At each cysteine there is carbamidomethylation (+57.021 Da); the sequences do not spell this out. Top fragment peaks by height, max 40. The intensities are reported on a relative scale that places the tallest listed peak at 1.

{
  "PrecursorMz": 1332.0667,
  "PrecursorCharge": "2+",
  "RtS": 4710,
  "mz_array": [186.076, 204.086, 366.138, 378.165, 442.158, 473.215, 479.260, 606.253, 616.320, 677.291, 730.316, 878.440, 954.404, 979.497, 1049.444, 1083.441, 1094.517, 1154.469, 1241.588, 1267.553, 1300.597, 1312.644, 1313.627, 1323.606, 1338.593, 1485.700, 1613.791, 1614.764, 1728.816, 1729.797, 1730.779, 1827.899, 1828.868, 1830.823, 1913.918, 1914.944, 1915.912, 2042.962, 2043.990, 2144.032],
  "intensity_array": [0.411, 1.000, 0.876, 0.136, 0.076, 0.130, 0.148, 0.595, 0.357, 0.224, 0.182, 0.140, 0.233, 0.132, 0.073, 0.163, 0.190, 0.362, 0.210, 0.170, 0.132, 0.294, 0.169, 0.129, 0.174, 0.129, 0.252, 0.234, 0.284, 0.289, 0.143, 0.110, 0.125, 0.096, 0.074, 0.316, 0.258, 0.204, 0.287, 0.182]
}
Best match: VYDYYETDEFAIAEYNAPCSKD (0.90)
Chemical formula: C119H163N25O43S
Precursor error: +4.9 ppm
Share of listed intensity explained: 23%
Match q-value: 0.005
Measured neutral mass: 2662.119 Da
Specificity: one end was not made by the enzyme
Peaks accounted for:
- 378.165: b3
- 442.158: internal-YDY
- 473.215: internal-PCSK
- 606.253: y5
- 677.291: y6
- 954.404: y8
- 1083.441: y9
- 1154.469: y10
- 1267.553: y11
- 1338.593: y12

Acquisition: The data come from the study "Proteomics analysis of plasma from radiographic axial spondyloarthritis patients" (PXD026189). The sample derives from Homo sapiens. Plasma proteomics of biologic-naive axial spondyloarthritis patients before and during treatment with the TNF inhibitor adalimumab, sampled at baseline, day 3-5, week 2 and week 14. Patients were classified as responders or non-responders by ASAS20 at week 14 to find markers of treatment effect and response. Sample conditions: material: depleted plasma; treatment: adalimumab; clinical group: axial spondyloarthritis, responder. The digesting enzyme was trypsin. Acquisition was done on Q Exactive HF.